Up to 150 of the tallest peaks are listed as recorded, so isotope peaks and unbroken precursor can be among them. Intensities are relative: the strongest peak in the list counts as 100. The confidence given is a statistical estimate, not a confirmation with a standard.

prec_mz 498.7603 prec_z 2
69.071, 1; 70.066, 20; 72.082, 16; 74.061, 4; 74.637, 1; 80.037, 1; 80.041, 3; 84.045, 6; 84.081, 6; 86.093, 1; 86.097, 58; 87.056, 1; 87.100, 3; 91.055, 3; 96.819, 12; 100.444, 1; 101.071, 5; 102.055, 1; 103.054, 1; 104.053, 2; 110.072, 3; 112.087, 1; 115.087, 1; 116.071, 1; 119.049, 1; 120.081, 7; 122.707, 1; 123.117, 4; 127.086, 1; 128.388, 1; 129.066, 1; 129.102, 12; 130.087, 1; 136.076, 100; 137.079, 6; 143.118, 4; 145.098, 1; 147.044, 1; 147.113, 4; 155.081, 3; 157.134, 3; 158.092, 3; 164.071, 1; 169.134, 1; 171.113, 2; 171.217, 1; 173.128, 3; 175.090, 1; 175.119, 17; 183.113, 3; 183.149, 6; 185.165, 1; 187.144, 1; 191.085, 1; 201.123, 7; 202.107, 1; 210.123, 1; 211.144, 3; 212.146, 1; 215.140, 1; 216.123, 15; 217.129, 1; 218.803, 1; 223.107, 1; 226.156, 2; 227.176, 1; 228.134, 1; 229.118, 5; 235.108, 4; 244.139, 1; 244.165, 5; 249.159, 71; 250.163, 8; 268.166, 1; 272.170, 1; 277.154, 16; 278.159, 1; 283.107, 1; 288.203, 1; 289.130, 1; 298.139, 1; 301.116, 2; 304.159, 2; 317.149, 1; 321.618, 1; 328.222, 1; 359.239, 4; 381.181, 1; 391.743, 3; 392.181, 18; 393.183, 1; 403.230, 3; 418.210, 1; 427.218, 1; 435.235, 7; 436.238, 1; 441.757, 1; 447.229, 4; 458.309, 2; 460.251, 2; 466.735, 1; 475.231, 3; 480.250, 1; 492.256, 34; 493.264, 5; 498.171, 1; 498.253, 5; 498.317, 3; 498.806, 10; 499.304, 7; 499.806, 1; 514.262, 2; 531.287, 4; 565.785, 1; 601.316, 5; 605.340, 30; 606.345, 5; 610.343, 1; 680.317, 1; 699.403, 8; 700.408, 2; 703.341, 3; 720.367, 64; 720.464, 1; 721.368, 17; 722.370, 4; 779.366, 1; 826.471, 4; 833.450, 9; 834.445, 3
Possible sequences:
  YLDLGPYR, secure
Molecular formula: C47H69N11O13
Explained intensity: 67%
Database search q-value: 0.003
Peaks accounted for: y1 at 175.119; y3 at 435.235; y4 at 492.256; y5 at 605.340; y6 at 720.367; y7 at 833.450; b2 at 277.154; b3 at 392.181; y1-NH3 at 158.092; y3-NH3 at 418.210; y4-NH3 at 475.231; y6-NH3 at 703.341; a2 at 249.159; int(GP-CO) at 127.086; int(LG-CO) at 143.118; int(GP) at 155.081; int(LG) at 171.113; int(LD-CO) at 201.123; int(LD) at 229.118; int(LGP) at 268.166; immonium P at 70.066; immonium L/I at 86.097; immonium R-NH3 at 112.087; immonium Y at 136.076; immonium L/I iso1 at 87.100; immonium Y iso1 at 137.079; a2 iso1 at 250.163; b2 iso1 at 278.159; b3 iso1 at 393.183; y3 iso1 at 436.238; y4 iso1 at 493.264; y5 iso1 at 606.345; y6 iso1 at 721.368; y6 iso2 at 722.370

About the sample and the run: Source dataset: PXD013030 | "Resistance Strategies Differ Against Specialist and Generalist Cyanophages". Sample details: organism: Synechococcus; treatment: uninfected. Cleaved with trypsin. MS2 spectra: HCD, acquired on Q Exactive.